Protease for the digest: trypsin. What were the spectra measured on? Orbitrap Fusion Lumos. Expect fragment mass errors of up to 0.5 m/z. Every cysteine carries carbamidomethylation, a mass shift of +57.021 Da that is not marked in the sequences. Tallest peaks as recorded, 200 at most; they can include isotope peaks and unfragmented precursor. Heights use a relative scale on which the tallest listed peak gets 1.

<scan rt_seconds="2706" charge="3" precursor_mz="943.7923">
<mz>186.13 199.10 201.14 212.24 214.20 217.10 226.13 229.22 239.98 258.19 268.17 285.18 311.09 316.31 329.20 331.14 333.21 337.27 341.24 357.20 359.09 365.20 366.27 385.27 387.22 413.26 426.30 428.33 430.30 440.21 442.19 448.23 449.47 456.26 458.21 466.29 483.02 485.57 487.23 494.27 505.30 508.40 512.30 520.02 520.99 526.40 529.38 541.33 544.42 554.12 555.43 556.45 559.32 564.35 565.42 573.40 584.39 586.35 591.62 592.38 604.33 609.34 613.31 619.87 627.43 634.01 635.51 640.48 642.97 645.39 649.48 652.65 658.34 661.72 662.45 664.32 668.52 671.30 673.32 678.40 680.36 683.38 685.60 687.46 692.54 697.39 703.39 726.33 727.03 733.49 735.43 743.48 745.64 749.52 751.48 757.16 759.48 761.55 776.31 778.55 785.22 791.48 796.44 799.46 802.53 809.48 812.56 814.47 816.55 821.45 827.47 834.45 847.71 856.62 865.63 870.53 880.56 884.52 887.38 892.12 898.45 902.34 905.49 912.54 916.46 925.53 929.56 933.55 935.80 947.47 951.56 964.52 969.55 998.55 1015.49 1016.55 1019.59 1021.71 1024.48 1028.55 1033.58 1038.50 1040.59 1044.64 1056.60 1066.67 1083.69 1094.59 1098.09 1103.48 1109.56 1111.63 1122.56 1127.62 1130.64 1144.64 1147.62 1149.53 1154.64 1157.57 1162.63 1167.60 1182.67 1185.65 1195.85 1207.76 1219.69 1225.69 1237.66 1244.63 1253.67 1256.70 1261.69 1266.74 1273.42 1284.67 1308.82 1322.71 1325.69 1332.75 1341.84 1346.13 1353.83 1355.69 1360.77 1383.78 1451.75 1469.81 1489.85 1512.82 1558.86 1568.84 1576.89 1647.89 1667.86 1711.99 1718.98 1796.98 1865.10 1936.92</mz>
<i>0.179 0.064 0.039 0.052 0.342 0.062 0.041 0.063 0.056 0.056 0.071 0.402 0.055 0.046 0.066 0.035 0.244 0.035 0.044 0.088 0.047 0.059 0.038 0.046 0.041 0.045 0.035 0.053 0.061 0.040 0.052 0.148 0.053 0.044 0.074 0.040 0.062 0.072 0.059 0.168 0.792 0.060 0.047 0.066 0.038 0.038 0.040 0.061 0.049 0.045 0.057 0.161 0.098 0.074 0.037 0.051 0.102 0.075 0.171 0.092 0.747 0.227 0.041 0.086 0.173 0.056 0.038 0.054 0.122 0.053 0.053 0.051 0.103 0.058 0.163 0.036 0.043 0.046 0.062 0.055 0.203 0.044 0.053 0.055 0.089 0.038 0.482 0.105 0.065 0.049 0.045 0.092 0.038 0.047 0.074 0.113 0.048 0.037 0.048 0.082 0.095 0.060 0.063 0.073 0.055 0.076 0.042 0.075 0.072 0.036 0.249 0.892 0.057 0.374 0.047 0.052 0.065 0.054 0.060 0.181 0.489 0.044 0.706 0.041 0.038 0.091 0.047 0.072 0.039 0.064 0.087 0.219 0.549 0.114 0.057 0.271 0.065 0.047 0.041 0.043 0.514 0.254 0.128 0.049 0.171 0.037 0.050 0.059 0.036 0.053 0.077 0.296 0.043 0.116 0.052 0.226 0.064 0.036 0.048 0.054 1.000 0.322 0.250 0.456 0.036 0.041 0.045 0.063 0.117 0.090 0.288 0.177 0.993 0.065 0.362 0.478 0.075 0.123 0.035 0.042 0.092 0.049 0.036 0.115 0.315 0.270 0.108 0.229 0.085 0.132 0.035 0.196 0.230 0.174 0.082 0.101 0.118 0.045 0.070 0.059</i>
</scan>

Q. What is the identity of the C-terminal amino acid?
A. Lysine, symbol K.

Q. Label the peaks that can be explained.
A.
186.13	a2
214.20	b2
258.19	y2-H2O
268.17	b3-NH3
285.18	b3
333.21	y3
430.30	y4-H2O
448.23	y4
505.30	y5
556.45	b11++
586.35	y6-H2O
604.33	y6
627.43	b13++
649.48	b7
703.39	y7
726.33	b15-H2O++
778.55	b8
785.22	b16++
834.45	y8
905.49	y9
933.55	y18++
947.47	b10-NH3
964.52	b10
998.55	b20++
1016.55	y10-NH3
1033.58	y10
1094.59	b11-NH3
1111.63	b11
1144.64	y11-H2O
1147.62	y22++
1162.63	y11
1182.67	b12
1244.63	y12-NH3
1253.67	b13
1261.69	y12
1273.42	y25++
1308.82	y26++
1322.71	b14-H2O
1360.77	y13
1451.75	b15-H2O
1469.81	b15
1489.85	y14
1568.84	b16
1576.89	y15
1647.89	y16
1667.86	b17
1718.98	y17
1796.98	b18
1936.92	y19

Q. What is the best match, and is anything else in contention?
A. NVAPGPLEDAFAASEVVEQAMVVGDGEK
Confidence: very high, 99%